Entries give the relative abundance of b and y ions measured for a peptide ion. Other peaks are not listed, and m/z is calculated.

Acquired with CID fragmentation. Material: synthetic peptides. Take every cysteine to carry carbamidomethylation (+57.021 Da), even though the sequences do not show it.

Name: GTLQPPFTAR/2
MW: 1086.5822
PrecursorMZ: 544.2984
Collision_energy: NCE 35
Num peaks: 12
272.160 5 b3
296.166 2 y5 2+
344.692 5 y6 2+
347.204 1 y3
400.219 40 b4
408.722 7 y7 2+
465.264 10 y8 2+
497.272 1 b5
515.788 18 y9 2+
591.325 2 y5
688.378 100 y6
816.436 5 y7

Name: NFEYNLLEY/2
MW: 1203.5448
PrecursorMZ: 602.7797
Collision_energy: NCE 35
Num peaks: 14
182.081 23 y1
262.119 6 b2
311.124 23 y2
391.161 7 b3
424.208 19 y3
537.292 14 y4
554.225 7 b4
651.335 9 y5
668.267 12 b5
781.352 34 b6
814.398 6 y6
894.436 48 b7
943.441 3 y7
1023.478 100 b8

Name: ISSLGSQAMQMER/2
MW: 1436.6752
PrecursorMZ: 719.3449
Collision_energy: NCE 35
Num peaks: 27
288.155 4 b3
304.162 12 y2
383.173 10 y6 2+
401.239 5 b4
435.202 37 y3
458.261 5 b5
490.718 4 y8 2+
519.229 6 y9 2+
545.293 6 b6
563.261 49 y4
575.771 18 y10 2+
619.287 51 y11 2+
662.803 16 y12 2+
673.352 15 b7
694.301 56 y5
744.389 11 b8
765.338 65 y6
875.429 15 b9
893.397 35 y7
980.429 47 y8
1003.488 18 b10
1037.450 100 y9
1134.528 8 b11
1150.534 13 y10
1237.566 8 y11
1263.571 12 b12
1324.598 4 y12

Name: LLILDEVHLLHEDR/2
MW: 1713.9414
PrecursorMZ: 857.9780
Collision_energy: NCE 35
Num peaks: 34
290.146 9 y2
340.259 8 b3
419.188 9 y3
453.344 6 b4
460.241 3 y7 2+
467.274 2 b8 2+
509.775 3 y8 2+
523.816 1 b9 2+
556.247 58 y4
568.370 5 b5
574.296 5 y9 2+
580.358 1 b10 2+
631.810 10 y10 2+
648.887 5 b11 2+
669.331 59 y5
688.352 25 y11 2+
697.413 9 b6
713.409 4 b12 2+
744.894 45 y12 2+
782.416 49 y6
796.482 11 b7
801.436 17 y13 2+
919.474 100 y7
933.540 34 b8
1018.543 39 y8
1046.625 34 b9
1147.585 40 y9
1159.708 34 b10
1262.612 32 y10
1296.767 11 b11
1375.696 22 y11
1425.810 17 b12
1488.781 5 y12
1540.837 24 b13

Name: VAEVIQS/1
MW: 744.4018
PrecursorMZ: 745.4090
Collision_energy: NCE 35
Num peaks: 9
234.108 2 y2
300.155 17 b3
347.193 12 y3
399.224 34 b4
446.261 5 y4
512.308 100 b5
575.304 6 y5
640.366 98 b6
646.341 5 y6